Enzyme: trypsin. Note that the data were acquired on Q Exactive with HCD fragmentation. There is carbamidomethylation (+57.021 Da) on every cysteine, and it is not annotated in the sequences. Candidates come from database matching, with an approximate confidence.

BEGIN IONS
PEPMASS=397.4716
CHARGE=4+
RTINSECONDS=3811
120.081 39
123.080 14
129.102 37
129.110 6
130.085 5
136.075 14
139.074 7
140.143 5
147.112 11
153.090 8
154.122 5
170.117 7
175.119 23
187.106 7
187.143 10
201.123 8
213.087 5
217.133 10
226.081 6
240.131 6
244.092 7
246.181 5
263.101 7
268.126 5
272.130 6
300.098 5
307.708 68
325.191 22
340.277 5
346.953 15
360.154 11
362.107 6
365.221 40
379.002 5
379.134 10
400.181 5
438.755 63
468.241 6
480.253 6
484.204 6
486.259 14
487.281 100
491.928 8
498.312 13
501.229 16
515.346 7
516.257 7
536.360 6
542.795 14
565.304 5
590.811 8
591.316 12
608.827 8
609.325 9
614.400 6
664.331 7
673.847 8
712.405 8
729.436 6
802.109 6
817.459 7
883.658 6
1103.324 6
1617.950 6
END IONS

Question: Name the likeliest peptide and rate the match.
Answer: LKENEPFDVALRR - confident, 99%

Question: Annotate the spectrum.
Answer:
120.081: immonium F
175.119: y1
226.081: internal EN-H2O
244.092: internal EN
263.101: internal FD
307.708: y5 2+
325.191: y8 3+
360.154: internal PFD
365.221: y6 2+
438.755: y7 2+
468.241: b4-NH3
487.281: y8 2+
491.928: y12 3+
498.312: y4-NH3
501.229: internal KENE
515.346: y4
542.795: y9-H2O 2+
608.827: y10 2+
609.325: y10 2+ isotope
614.400: y5
664.331: y11-H2O 2+
712.405: y6-NH3
729.436: y6

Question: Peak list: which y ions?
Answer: y1, y4, y5, y6, y7, y8, y10 and y12.

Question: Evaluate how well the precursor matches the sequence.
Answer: A theoretical m/z of 397.4717 puts the error at -0.2 ppm.

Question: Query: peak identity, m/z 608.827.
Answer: The peak at m/z 608.827 belongs to y10 2+, i.e. the last 10 residues (NEPFDVALRR), charge 2+.